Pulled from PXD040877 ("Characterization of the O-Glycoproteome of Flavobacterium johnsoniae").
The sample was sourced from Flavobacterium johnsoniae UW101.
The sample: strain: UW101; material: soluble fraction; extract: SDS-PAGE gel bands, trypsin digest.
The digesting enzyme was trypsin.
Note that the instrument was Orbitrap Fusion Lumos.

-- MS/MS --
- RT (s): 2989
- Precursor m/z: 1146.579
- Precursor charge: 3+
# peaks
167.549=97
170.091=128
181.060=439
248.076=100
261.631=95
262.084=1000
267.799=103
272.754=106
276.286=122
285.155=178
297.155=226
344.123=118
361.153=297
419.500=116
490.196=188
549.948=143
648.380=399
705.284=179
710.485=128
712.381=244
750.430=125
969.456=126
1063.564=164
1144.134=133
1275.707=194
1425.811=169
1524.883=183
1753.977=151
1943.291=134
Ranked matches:
  NM[+15.9949]VESGAVANVLTFGDEVVVDLVLHTPAM[+15.9949]HIK - 0.60
Peak identities: 712.381 = y6, 1063.564 = y9, 1275.707 = y11, 262.084 = b2, 361.153 = b3, 490.196 = b4, 705.284 = b7, 648.380 = y6-CH4SO, 1425.811 = y13-CH4SO, 1524.883 = y14-CH4SO, 297.155 = b3-CH4SO, 344.123 = b3-NH3, 285.155 = int. VAN